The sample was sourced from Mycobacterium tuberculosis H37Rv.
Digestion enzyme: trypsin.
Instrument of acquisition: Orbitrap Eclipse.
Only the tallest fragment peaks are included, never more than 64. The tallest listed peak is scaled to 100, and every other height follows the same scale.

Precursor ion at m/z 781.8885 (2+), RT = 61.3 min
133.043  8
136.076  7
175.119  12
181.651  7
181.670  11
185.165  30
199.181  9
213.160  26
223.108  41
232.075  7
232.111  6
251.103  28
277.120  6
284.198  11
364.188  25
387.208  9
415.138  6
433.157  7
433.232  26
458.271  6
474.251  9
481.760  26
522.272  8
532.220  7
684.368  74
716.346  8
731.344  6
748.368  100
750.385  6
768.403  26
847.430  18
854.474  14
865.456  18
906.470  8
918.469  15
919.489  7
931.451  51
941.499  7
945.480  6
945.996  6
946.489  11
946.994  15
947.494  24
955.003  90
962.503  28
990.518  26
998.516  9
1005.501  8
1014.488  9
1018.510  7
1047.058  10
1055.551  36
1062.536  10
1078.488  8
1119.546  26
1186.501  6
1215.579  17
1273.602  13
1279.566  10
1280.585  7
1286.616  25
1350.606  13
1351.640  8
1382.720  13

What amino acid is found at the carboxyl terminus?
Arginine [R].

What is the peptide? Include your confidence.
LVAC[Carbamidomethyl]GGSAVPESLM[Oxidation]R
Assignment confidence: almost certain
Close rivals: -

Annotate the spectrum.
133.043  C(cam) immonium
175.119  y1
185.165  a2
213.160  b2
284.198  b3
458.271  y4-64
522.272  y4
684.368  y6-64
716.346  b8
731.344  y6-17
748.368  y6
847.430  y7
854.474  y8-64
918.469  y8
941.499  y9-64
1005.501  y9
1055.551  y11-64
1062.536  y10
1119.546  y11
1215.579  y12-64
1279.566  y12
1286.616  y13-64
1350.606  y13
Probably mixed in: SYLAPPTRPAPTEPPPSPSPQR [z=3] - b2 251.103, b3 364.188, y7 768.403, y8 865.456, y9 962.503